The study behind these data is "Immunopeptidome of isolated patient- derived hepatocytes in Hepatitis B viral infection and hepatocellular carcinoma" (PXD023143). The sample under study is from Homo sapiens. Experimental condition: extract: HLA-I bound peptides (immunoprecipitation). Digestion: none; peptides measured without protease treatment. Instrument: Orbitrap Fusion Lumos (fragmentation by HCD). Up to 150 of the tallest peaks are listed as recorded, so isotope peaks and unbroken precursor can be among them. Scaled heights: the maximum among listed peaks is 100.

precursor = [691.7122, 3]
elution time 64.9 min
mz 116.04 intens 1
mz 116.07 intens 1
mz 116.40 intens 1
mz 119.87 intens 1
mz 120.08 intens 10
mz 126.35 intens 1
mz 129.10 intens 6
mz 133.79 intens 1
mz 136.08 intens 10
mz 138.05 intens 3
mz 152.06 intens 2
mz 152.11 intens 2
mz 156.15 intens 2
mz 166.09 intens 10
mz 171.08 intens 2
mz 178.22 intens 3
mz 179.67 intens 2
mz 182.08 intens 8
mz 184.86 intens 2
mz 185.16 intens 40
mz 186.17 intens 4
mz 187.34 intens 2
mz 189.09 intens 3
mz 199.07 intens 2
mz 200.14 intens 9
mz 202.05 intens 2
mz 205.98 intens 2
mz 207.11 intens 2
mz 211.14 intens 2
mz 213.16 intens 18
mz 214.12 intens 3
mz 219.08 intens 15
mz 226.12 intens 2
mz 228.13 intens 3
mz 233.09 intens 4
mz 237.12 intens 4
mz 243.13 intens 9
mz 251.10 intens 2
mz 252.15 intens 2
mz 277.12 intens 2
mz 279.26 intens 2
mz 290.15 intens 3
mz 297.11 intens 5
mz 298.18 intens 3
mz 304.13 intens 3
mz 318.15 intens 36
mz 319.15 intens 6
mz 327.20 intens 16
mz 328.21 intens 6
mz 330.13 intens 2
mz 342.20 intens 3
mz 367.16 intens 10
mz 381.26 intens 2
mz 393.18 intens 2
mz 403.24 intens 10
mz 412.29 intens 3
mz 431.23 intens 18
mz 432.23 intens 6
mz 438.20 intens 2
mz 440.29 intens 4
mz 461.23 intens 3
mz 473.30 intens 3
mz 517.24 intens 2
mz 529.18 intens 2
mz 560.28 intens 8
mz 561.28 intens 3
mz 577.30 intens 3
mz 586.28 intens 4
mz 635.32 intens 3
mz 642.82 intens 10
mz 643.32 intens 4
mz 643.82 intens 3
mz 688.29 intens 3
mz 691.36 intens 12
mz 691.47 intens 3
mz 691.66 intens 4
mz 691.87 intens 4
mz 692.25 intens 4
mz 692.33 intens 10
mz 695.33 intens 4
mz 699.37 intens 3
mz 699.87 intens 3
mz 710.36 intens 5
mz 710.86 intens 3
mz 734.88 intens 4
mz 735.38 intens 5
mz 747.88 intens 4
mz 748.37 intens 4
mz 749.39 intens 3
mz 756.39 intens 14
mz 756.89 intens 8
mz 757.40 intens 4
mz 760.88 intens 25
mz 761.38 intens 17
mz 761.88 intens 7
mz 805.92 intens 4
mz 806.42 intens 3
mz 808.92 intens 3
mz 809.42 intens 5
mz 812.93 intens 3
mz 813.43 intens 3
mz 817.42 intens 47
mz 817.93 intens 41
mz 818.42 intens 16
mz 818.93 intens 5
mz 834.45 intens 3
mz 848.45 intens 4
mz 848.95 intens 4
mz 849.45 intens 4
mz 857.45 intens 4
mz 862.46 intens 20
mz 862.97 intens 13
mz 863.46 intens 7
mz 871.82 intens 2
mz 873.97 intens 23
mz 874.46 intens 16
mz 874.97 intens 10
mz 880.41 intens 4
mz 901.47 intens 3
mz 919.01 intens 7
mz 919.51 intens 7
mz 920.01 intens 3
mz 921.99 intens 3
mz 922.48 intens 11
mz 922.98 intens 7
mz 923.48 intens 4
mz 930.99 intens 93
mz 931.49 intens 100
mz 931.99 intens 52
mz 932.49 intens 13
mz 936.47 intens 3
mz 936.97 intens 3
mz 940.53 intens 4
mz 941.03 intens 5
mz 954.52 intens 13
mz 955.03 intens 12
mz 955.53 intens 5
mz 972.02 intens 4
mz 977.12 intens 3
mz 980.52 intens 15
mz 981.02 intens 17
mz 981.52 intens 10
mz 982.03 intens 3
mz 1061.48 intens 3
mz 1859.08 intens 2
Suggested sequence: IVNILTNRSNAQRQDIAF (confidence 99%)
Modifications: none | Monoisotopic mass: 2072.1127 Da | Precursor error: +1.0 ppm | Share of listed intensity explained: 65% | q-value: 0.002 | Protein match: Annexin A2 (ANXA2, P07355) | Position in protein: 56-73 | Protein's organism: Homo sapiens | Precursor neutral mass: 2072.115 Da
Matched peaks: 166.09 (y1 +F), 237.12 (y2 +A), 749.39 (y6), 710.36 (y12^2), 760.88 (y13^2 +T), 817.42 (y14^2 +L), 873.97 (y15^2 +I), 930.99 (y16^2 +N), 980.52 (y17^2 +V), 213.16 (b2 +IV), 327.20 (b3 +N), 440.29 (b4 +I), 862.46 (b15^2), 919.01 (b16^2 +I), 954.52 (b17^2 +A), 808.92 (y14-NH3^2), 921.99 (y16-H2O^2), 922.48 (y16-NH3^2), 972.02 (y17-NH3^2), 185.16 (a2), 412.29 (a4), 200.14 (NI-CO internal), 214.12 (VN internal), 228.13 (NI internal), 120.08 (immonium F), 186.17 (a2+i), 328.21 (b3+i), 710.86 (y12^2+i), 761.38 (y13^2+i), 761.88 (y13^2+2i), 809.42 (y14-NH3^2+i), 817.93 (y14^2+i), 818.42 (y14^2+2i), 818.93 (y14^2+3i), 862.97 (b15^2+i), 863.46 (b15^2+2i), 874.46 (y15^2+i), 874.97 (y15^2+2i), 919.51 (b16^2+i), 920.01 (b16^2+2i), 922.98 (y16-NH3^2+i), 923.48 (y16-NH3^2+2i), 931.49 (y16^2+i), 931.99 (y16^2+2i), 932.49 (y16^2+3i), 955.03 (b17^2+i), 955.53 (b17^2+2i), 981.02 (y17^2+i), 981.52 (y17^2+2i), 982.03 (y17^2+3i)